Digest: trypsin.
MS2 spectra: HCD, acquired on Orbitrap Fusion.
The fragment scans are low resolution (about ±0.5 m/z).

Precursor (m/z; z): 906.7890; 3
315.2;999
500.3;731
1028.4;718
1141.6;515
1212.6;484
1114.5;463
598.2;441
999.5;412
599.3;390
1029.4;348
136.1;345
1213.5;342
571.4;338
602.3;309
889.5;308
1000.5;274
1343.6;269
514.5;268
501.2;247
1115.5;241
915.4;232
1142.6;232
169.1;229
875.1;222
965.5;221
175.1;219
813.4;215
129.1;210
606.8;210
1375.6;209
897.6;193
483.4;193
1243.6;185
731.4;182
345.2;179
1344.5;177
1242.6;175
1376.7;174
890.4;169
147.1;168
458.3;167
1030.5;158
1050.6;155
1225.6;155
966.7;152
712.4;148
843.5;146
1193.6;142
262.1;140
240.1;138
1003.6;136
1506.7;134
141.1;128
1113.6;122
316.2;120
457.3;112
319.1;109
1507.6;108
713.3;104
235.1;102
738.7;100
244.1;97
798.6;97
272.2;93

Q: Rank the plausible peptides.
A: AEGDRTTPSIIAYTQDGETLVGQPAK (prob. 0.98)

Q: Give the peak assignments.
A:
- 129.1: y1-H2O
- 136.1: imm(Y)
- 147.1: y1
- 240.1: b3-H2O
- 315.2: y3
- 458.3: b9²⁺
- 500.3: y5
- 571.4: b11²⁺
- 599.3: y6
- 606.8: b12²⁺
- 712.4: y7
- 731.4: b7
- 813.4: y8
- 915.4: b9
- 999.5: y10
- 1000.5: y10 M+1
- 1028.4: b10
- 1029.4: b10 M+1
- 1114.5: y11
- 1115.5: y11 M+1
- 1141.6: b11
- 1142.6: b11 M+1
- 1193.6: b23-H2O²⁺
- 1212.6: b12
- 1213.5: b12 M+1
- 1225.6: y12-NH3
- 1242.6: y12
- 1343.6: y13
- 1344.5: y13 M+1
- 1375.6: b13
- 1376.7: b13 M+1
- 1506.7: y14
- 1507.6: y14 M+1

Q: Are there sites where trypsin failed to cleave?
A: 1 found, after R5.

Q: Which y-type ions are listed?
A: y1, y3, y5, y6, y7, y8, y10, y11, y12, y13 and y14.

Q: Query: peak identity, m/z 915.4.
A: The m/z 915.4 peak is b9, meaning the first 9 residues (AEGDRTTPS), charge 1+.

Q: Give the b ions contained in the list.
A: b7, b9, b10, b11, b12 and b13.